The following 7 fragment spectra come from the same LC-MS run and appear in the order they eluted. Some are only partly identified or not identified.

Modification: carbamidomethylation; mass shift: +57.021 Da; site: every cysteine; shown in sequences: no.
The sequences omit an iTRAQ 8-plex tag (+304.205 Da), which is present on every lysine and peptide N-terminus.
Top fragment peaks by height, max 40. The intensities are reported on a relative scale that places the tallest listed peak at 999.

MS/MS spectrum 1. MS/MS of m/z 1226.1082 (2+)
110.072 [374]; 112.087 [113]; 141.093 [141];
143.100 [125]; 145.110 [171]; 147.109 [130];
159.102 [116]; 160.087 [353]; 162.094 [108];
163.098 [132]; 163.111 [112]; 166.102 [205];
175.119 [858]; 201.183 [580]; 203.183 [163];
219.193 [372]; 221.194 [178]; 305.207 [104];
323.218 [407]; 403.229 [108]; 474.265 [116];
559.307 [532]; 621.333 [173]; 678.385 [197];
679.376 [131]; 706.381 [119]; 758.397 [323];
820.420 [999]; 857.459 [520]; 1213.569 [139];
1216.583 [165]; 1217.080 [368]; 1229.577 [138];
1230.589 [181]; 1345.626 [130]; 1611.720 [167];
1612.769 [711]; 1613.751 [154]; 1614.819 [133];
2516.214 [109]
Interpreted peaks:
175.119	y1
403.229	y3
474.265	y4
621.333	y5
758.397	y6
857.459	y7
1229.577	y10
559.307	b3-H2O
706.381	b4-H2O
820.420	b5-H2O
1216.583	p-NH3^2+
110.072	imm. H
112.087	imm. R-NH3
1217.080	p-NH3^2+ 13C
1230.589	y10 13C
Candidate sequences:
  TGNFNPGIDQEDVHFAVER with an M+2 precursor, 80%
  TGNFNPGIDQ[Deamidated]EDVHFAVER with an M+1 precursor, 5%
Protein's organism: Microcystis aeruginosa

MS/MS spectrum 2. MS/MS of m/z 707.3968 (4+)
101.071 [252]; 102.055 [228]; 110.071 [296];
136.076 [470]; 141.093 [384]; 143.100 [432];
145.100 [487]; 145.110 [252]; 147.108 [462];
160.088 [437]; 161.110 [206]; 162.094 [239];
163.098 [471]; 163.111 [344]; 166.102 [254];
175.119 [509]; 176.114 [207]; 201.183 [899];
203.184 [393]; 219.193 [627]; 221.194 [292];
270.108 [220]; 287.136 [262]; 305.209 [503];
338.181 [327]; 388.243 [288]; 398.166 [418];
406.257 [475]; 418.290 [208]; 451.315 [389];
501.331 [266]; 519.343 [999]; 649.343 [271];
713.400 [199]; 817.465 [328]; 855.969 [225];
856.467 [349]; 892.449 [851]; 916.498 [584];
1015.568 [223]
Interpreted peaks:
175.119	y1
338.181	y2
892.449	y7
713.400	y9^2+
855.969	y12^2+
406.257	b1
519.343	b2
916.498	b6
1015.568	b7
501.331	b2-H2O
270.108	int PN[Deamidated]G
398.166	int PN[Deamidated]GQ
101.071	imm. Q
102.055	imm. E
136.076	imm. Y
305.209	tag ion
856.467	y12^2+ 13C
Candidate sequences:
  TLPN[Deamidated]GQVVGEVTKPETINYR with an M+2 precursor, 80%
  TLPNGQ[Deamidated]VVGEVTKPETINYR with an M+2 precursor, 10%
Protein's organism: Microcystis aeruginosa

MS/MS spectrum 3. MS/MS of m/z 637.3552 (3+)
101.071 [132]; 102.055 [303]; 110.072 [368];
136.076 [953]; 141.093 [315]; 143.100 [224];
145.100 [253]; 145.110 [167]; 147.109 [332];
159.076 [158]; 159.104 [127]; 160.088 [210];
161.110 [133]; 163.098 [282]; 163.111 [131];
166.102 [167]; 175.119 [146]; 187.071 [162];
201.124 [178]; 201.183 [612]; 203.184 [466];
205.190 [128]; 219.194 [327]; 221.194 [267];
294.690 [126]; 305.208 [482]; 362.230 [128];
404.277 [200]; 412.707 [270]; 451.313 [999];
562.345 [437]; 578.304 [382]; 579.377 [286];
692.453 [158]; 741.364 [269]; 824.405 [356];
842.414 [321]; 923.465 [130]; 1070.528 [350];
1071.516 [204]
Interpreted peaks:
451.313	y1
579.377	y2
692.453	y3
362.230	b1
578.304	b3
741.364	b4
842.414	b5
1070.528	b7
562.345	y2-NH3
824.405	b5-H2O
923.465	b6-H2O
101.071	imm. Q
102.055	imm. E
136.076	imm. Y
305.208	tag ion
Candidate sequences:
  GSEYTVEFLQK with an M+1 precursor, 99%
Modified residues: only the fixed ones
Monoisotopic mass: 1908.0454 Da
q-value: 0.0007
Protein's organism: Microcystis aeruginosa

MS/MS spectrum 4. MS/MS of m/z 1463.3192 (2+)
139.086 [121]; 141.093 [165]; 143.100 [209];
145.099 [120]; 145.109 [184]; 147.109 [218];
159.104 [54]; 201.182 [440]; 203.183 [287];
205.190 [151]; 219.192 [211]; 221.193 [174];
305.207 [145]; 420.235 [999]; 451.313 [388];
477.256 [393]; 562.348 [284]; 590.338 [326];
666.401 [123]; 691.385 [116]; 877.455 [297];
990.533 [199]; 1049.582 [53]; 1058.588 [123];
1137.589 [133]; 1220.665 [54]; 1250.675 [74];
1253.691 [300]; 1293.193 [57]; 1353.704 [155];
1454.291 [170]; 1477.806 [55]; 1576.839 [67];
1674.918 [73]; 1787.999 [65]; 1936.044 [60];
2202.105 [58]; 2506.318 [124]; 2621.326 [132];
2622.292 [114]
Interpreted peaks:
451.313	y1
666.401	y3
1220.665	y8
1674.918	y12
1787.999	y13
420.235	b1
477.256	b2
590.338	b3
691.385	b4
877.455	b6
990.533	b7
1137.589	b8
1250.675	b9
1477.806	b11
562.348	a3
1454.291	p-NH3^2+
305.207	tag ion
Candidate sequences:
  DGITGELFIVQARPETVQSQK with an M+1 precursor, 99%
Modified residues: only the fixed ones
Monoisotopic mass: 2923.6228 Da
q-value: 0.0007
Protein's organism: Microcystis aeruginosa

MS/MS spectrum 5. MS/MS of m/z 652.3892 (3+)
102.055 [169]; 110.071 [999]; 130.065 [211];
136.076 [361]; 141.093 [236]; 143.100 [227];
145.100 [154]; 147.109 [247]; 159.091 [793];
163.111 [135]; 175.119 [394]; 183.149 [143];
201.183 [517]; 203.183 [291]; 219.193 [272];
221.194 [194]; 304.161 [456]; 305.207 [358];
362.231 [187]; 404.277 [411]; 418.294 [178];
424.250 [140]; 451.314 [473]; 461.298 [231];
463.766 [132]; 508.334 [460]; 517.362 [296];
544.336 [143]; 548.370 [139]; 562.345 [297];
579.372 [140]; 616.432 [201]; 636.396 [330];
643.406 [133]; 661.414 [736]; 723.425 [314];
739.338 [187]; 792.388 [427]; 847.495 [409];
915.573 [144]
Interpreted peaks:
451.314	y1
508.334	y2
579.372	y3
636.396	y4
723.425	y5
362.231	b1
461.298	b2
562.345	b3
661.414	b4
847.495	b5
544.336	b3-H2O
643.406	b4-H2O
159.091	imm. W
305.207	tag ion
Candidate sequences:
  GVTVWLTGLSGAGK with an M+1 precursor, 99%
Modified residues: only the fixed ones
Monoisotopic mass: 1953.1509 Da
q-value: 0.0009
Protein's organism: Microcystis aeruginosa

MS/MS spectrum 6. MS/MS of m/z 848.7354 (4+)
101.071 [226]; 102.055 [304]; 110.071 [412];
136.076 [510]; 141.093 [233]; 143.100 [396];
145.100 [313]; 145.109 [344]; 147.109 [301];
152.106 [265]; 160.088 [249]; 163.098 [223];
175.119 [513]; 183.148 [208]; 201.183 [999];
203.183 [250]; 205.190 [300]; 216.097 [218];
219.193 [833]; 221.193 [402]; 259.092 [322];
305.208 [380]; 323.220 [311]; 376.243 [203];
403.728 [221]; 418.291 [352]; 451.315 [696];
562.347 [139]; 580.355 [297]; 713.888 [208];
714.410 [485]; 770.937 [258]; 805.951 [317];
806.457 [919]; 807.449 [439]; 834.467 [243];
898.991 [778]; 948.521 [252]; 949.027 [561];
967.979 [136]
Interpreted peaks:
451.315	y1
580.355	y2
806.457	y4
403.728	y4^2+
376.243	b1
562.347	b5^2+
713.888	b8^2+
805.951	b10^2+
834.467	b11^2+
898.991	b12^2+
948.521	b13^2+
101.071	imm. Q
102.055	imm. E
305.208	tag ion
949.027	b13^2+ 13C
Candidate sequences:
  ATKDVTSDLAGEVLFSQLVPEEK with an M+3 precursor, 90%
Modified residues: only the fixed ones
Monoisotopic mass: 3387.8905 Da
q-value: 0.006
Protein's organism: Microcystis aeruginosa

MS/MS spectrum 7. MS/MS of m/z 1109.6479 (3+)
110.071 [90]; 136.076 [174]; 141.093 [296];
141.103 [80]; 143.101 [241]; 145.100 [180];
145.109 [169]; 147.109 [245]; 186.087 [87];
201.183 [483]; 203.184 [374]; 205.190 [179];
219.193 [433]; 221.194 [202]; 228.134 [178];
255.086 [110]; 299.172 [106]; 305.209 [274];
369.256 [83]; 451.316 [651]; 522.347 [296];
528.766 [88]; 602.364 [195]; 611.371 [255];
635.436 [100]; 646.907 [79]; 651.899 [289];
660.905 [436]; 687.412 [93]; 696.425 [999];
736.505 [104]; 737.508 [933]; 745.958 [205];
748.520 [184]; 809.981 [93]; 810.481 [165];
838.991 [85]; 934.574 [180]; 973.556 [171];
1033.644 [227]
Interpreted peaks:
451.316	y1
522.347	y2
635.436	y3
748.520	y4
934.574	y6
1033.644	y7
737.508	b1
369.256	b1^2+
611.371	b6^2+
660.905	b7^2+
696.425	b8^2+
745.958	b9^2+
810.481	b10^2+
838.991	b11^2+
602.364	b6-H2O^2+
651.899	b7-H2O^2+
687.412	b8-H2O^2+
186.087	int AN
228.134	int GAV
299.172	int AGAV
305.209	tag ion
Candidate sequences:
  KPANTTVAVQ[Deamidated]GFGNAGAVVADLLAK with an M+1 precursor, 55%
  KPANTTVAVQGFGNAGAVVADLLAK with an M+2 precursor, 20%
  KPANTTVAVQGFGN[Deamidated]AGAVVADLLAK with an M+1 precursor, 15%
Protein's organism: Microcystis aeruginosa

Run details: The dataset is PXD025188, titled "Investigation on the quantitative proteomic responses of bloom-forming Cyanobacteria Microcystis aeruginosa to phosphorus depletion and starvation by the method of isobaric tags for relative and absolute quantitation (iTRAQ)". The sample was obtained from Microcystis aeruginosa. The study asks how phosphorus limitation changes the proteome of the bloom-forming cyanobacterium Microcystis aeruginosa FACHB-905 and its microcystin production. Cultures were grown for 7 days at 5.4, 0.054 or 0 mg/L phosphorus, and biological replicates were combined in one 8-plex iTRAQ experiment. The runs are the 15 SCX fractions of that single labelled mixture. Sample details: strain: FACHB-905; material: cells; medium: BG-11 with varied phosphorus; time: 7 days; mixed conditions: phosphorus 5.4 mg/L (2 replicates), 0.054 mg/L (3 replicates), 0 mg/L (3 replicates); fraction: SCX fraction 10. The protease here was trypsin. Spectra were acquired by HCD fragmentation; the instrument was Q Exactive HF.